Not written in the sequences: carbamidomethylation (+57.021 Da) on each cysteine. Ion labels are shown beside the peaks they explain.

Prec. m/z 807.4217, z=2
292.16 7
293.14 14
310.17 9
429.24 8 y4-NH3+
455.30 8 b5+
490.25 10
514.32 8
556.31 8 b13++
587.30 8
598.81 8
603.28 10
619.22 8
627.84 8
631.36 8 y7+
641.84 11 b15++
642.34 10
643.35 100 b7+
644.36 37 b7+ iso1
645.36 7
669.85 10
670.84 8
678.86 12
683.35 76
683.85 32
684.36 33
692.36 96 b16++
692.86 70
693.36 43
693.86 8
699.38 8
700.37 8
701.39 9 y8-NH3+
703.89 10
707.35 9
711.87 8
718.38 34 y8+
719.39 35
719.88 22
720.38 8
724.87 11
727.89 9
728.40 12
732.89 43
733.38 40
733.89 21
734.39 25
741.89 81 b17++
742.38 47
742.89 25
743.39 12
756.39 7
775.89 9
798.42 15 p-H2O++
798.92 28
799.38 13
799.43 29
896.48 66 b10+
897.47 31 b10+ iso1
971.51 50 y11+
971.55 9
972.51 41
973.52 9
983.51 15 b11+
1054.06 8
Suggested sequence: AAGRVGMPGVSAGGNTVL
Certainty: 99%
Molecular formula: C67H116N22O22S | Calculated monoisotopic mass: 1612.8355 Da | Explained intensity: 39% | Backbone bonds with an ion: 8 of 17 | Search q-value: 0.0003 | From protein: Polypyrimidine tract-binding protein 2 (PTBP2, Q9UKA9) | Observed mass: 1612.829 Da | Specificity: one end was not made by the enzyme | Stretches of unproven order: A1-V5, G6-M7, P8-V10, A12-G13, G14-N15

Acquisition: The sample derives from Homo sapiens. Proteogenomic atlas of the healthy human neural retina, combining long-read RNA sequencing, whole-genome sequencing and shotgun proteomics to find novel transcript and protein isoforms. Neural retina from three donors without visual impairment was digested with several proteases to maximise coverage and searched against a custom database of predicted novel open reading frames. Sample conditions: material: neural retina; clinical group: healthy (no visual impairment). Protease used: chymotrypsin. Run on timsTOF Pro 2. Fragment m/z values are accurate only to about 0.5.